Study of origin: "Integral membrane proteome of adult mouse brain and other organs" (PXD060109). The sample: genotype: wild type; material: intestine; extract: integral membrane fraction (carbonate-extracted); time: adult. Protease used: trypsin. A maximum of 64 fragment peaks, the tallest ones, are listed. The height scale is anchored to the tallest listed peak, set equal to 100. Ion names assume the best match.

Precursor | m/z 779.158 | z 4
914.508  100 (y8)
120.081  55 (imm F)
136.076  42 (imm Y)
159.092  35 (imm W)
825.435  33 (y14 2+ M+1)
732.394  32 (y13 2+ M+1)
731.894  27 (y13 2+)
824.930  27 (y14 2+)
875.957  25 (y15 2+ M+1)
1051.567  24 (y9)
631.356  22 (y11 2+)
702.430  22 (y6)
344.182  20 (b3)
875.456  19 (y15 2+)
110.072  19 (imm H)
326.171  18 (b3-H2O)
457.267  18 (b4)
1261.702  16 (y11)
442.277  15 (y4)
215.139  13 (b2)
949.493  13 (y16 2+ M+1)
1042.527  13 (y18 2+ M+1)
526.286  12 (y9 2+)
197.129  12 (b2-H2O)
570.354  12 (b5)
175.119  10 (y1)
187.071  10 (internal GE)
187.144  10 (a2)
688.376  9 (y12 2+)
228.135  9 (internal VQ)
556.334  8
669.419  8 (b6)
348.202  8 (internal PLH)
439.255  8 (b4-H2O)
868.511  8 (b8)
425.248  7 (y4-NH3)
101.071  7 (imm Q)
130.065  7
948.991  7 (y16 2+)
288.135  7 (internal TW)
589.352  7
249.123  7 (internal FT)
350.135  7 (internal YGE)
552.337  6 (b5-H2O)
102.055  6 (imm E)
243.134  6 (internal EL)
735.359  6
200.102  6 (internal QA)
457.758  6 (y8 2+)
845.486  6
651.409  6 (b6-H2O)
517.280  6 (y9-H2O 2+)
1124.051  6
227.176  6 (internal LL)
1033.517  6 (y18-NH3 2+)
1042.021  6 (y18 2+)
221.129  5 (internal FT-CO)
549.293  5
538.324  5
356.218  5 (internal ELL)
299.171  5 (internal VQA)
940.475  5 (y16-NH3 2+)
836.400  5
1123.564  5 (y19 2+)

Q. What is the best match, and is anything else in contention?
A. LTELLVQAYGEFTWSNPLHPDIFPGLR
Assignment confidence: 0.99
Close rivals: none in contention

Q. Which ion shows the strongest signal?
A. The peak at m/z 914.508 is the ion y8, which here means the last 8 residues (PDIFPGLR), charge 1+.

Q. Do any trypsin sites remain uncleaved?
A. The peptide contains none.